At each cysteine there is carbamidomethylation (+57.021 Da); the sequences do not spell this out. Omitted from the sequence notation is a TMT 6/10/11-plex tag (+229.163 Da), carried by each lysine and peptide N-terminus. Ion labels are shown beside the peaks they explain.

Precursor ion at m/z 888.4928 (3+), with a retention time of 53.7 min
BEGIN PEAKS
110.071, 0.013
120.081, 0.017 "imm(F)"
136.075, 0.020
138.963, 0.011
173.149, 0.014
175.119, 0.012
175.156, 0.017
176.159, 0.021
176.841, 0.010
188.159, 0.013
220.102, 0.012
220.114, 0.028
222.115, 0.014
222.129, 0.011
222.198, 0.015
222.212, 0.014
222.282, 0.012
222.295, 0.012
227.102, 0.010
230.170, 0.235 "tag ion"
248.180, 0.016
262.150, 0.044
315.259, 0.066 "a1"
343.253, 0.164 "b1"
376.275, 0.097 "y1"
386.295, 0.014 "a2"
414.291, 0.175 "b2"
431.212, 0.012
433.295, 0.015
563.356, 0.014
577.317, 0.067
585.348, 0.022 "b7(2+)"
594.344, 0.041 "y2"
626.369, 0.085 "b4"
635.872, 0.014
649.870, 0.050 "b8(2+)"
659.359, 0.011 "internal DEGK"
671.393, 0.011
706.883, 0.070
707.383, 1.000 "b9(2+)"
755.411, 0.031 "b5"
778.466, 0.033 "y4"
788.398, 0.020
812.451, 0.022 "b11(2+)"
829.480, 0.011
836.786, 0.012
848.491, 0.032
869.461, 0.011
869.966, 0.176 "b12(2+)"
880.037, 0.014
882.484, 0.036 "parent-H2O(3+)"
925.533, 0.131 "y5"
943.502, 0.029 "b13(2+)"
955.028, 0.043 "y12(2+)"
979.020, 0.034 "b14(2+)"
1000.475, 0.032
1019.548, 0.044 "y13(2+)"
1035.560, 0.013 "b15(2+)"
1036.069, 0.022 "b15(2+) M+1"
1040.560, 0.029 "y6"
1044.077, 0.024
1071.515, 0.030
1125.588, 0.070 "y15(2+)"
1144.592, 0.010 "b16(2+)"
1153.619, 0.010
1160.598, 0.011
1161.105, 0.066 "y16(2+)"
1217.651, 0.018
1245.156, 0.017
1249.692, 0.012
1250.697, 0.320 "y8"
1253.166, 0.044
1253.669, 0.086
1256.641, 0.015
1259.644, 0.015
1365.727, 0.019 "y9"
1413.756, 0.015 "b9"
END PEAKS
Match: IAPDEGKEDPLDFALW[+31.9898]K
Chance of being right: 0.90
Chemical formula: C114[13C]12H194N23[15N]3O36; Precursor error: +3.9 ppm; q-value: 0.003; From protein: Cysteine--tRNA ligase (cysS, A0ABX6NER0); Species: Oceanidesulfovibrio marinus

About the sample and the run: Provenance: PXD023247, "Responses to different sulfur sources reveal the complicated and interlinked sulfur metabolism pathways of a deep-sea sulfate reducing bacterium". The specimen is from Oceanidesulfovibrio marinus. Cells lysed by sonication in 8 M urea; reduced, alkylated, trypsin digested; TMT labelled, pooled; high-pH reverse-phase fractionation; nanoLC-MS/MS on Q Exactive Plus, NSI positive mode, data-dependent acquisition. Conditions of this sample: run type: fraction series; strain: CS1; material: cells. The peptides result from digestion with trypsin. The fragmentation method was HCD, and the measurements were made on Q Exactive Plus.